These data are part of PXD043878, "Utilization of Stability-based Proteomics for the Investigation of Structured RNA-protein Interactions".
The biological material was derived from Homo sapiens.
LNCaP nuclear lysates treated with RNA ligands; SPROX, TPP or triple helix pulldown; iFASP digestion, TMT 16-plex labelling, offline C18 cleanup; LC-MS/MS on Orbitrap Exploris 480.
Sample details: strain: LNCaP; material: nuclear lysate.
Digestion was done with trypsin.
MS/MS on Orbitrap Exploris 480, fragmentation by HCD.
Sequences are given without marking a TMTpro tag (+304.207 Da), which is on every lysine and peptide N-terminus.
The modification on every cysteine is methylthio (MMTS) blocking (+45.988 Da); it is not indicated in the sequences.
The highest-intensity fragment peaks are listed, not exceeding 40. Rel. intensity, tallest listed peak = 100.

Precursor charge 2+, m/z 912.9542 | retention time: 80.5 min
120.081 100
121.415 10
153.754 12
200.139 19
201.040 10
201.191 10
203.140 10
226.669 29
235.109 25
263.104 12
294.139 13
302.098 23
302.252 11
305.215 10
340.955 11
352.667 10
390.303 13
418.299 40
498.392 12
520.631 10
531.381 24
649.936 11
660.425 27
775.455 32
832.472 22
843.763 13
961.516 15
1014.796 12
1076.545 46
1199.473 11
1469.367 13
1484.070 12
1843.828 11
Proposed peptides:
  LLEDGEDFNLGDAL, 0.99
Modifications: only the fixed ones; Calculated monoisotopic mass: 1823.9114 Da; From protein: Keratin, type I cytoskeletal 18 (KRT18, P05783); Location: 383-396; Protein's organism: Homo sapiens; Neutral mass: 1823.894 Da; Specificity: one end was not made by the enzyme; Residues the ladder does not order: F8-D12, A13-L14
Peak assignments:
120.081 100 immonium F
121.415 10 ?
153.754 12 ?
200.139 19 ?
201.040 10 ?
201.191 10 ?
203.140 10 y(2)
226.669 29 ?
235.109 25 int(DF-CO)
263.104 12 int(DF)
294.139 13 ?
302.098 23 int(EDG)
302.252 11 ?
305.215 10 tag ion
340.955 11 ?
352.667 10 ?
390.303 13 a(1)
418.299 40 b(1)
498.392 12 ?
520.631 10 ?
531.381 24 b(2)
649.936 11 ?
660.425 27 b(3)
775.455 32 b(4)
832.472 22 b(5)
843.763 13 ?
961.516 15 b(6)
1014.796 12 ?
1076.545 46 b(7)
1199.473 11 ?
1469.367 13 ?
1484.070 12 ?
1843.828 11 ?